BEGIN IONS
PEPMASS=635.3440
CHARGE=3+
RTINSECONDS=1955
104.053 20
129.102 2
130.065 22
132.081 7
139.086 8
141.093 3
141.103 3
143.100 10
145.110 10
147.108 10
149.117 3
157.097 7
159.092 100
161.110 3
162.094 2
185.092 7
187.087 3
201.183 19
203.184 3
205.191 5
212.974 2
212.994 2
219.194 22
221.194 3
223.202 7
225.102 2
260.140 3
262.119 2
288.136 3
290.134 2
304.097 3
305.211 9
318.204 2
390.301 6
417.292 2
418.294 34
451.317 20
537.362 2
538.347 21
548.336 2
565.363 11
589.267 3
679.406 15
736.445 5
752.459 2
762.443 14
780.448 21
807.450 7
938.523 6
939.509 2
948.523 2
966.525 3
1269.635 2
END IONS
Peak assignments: 104.053 immonium M, 157.097 internal PS-CO, 159.092 immonium W, 185.092 internal PS, 260.140 internal TW-CO, 262.119 internal FN, 288.136 internal TW, 304.097 internal MGD, 305.211 intact tag, 318.204 y3++, 390.301 a1+, 418.294 b1+, 451.317 y1+, 537.362 a2+, 538.347 y2+, 565.363 b2+, 679.406 b3+, 752.459 a4+, 762.443 b4-H2O+, 780.448 b4+, 807.450 y5+, 948.523 b5-H2O+, 966.525 b5+, 1269.635 b8+
Plausible peptides:
1. (itraq8)-IFNTWMGDPSK(itraq8), probability 99%
Mods: an iTRAQ 8-plex tag on the N-terminus and an iTRAQ 8-plex tag on K11
Precursor error: -1.1 ppm
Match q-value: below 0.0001
Protein match: 4-aminobutyrate aminotransferase, mitochondrial (A0A3Q1G5L0)
Position in protein: 354-364
Taxon: Acanthochromis polyacanthus
Precursor neutral mass: 1903.010 Da
Order not fixed by the main ion series: G7-D8

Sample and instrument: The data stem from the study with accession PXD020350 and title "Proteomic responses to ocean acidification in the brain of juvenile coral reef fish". The origin of the sample is Acanthochromis polyacanthus. Sample conditions: material: whole brain; time: juvenile, 5 weeks old; extract: protein, tryptic peptides, SCX fractionated; mixed channels: control and elevated CO2 (short-term, long-term, inter-generational) for sensitive and tolerant parental phenotypes. Digest: trypsin. Tandem mass spectra were obtained on Q Exactive HF.